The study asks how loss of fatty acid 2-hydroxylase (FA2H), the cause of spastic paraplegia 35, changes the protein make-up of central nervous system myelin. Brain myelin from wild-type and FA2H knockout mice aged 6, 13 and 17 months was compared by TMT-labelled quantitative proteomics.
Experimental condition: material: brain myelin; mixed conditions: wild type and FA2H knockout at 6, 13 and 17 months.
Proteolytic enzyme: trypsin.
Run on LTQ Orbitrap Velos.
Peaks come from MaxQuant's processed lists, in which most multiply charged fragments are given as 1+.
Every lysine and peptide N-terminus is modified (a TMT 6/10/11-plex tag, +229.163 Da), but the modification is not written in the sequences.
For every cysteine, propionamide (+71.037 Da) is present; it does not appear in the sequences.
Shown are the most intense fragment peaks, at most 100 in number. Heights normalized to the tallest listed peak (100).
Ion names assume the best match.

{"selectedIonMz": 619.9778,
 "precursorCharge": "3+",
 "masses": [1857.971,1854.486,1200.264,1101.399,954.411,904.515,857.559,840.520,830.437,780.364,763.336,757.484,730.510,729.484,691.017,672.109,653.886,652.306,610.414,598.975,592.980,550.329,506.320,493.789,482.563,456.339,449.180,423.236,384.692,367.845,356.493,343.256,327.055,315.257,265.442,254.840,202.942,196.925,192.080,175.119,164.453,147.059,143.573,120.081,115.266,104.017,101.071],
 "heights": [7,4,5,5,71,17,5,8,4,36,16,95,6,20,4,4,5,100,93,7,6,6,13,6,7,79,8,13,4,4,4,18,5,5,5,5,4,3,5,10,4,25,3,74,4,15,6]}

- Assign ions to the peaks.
  101.071: Imm-Q | 120.081: Imm-F | 175.119: y1 | 315.257: a1 | 343.256: b1 | 423.236: y3 | 456.339: b2 | 610.414: b4 | 652.306: y6 | 729.484: a5 | 757.484: b5 | 763.336: y7-NH3 | 780.364: y7 | 840.520: b6-CH4SO | 904.515: b6 | 954.411: y8

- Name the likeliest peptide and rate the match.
  IIPGFM(+15.99)CQGGDFTR
Assignment confidence: secure